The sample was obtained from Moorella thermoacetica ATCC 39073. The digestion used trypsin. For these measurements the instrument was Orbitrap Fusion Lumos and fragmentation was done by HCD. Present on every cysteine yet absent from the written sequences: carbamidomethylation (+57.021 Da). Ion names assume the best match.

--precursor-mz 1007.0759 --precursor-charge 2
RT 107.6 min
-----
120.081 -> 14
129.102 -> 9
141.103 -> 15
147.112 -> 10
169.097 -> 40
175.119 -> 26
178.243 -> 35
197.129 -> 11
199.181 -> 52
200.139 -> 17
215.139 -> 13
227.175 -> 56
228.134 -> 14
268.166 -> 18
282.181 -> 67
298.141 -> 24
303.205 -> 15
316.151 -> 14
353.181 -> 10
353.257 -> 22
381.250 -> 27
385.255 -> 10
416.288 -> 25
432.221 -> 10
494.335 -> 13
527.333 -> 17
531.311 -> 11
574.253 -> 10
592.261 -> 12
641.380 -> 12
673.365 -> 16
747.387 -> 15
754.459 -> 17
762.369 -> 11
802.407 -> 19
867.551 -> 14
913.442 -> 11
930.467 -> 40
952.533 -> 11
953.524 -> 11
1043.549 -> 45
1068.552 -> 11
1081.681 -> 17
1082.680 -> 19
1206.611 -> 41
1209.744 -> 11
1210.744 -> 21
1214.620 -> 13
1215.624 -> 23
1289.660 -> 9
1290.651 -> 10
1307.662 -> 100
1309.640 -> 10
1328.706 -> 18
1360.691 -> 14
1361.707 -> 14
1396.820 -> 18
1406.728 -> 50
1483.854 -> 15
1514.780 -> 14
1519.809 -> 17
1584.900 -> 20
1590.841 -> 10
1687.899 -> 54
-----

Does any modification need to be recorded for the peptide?
The answer is no.

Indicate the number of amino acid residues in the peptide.
17 amino acid residues.

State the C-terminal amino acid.
R = arginine.

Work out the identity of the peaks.
* 175.119 = y1 +R
* 432.221 = y3 +QE
* 673.365 = y5 +QL
* 802.407 = y6 +E
* 930.467 = y7 +Q
* 1043.549 = y8 +L
* 1206.611 = y9 +Y
* 1307.662 = y10 +T
* 1406.728 = y11 +V
* 1519.809 = y12 +L
* 1590.841 = y13 +A
* 1687.899 = y14 +P
* 227.175 = b2 +LI
* 494.335 = b5 +VPA
* 913.442 = y7-NH3
* 1289.660 = y10-H2O
* 199.181 = a2
* 141.103 = PA-CO internal
* 169.097 = PA internal
* 197.129 = VP internal
* 268.166 = VPA internal
* 282.181 = PAL internal
* 381.250 = IVPA internal

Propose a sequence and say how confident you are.
* LIVPALVTYLQEQLQER, probability 99%

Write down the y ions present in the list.
y1, y3, y5, y6, y7, y8, y9, y10, y11, y12, y13 and y14.

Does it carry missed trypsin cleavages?
Zero missed sites.

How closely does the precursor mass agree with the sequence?
The mass error is +3.3 ppm, as the calculated m/z is 1007.0726.

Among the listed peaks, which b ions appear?
b2 and b5.